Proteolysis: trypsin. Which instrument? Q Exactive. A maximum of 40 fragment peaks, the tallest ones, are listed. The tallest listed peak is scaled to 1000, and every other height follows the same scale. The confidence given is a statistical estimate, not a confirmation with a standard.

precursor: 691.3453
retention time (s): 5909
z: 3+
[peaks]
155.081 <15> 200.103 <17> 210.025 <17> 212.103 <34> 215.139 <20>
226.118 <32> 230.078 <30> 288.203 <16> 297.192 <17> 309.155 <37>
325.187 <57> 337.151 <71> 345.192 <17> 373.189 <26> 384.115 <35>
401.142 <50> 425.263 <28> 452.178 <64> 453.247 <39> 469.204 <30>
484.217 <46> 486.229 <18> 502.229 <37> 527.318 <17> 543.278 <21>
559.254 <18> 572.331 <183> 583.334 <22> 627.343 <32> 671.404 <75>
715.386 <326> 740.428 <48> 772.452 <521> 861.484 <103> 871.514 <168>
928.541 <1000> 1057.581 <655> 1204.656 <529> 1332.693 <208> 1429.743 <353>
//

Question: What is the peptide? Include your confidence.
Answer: DNNGIEPGAFEGVTVFHIR - 0.99

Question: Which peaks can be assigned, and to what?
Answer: 155.081 = internal PG | 226.118 = internal PGA | 230.078 = b2 | 288.203 = y2 | 373.189 = internal PGAF | 384.115 = b4-NH3 | 401.142 = b4 | 425.263 = y3 | 502.229 = internal PGAFE | 559.254 = internal PGAFEG | 572.331 = y4 | 671.404 = y5 | 715.386 = y13^2 | 772.452 = y6 | 871.514 = y7 | 928.541 = y8 | 1057.581 = y9 | 1204.656 = y10 | 1332.693 = y12 | 1429.743 = y13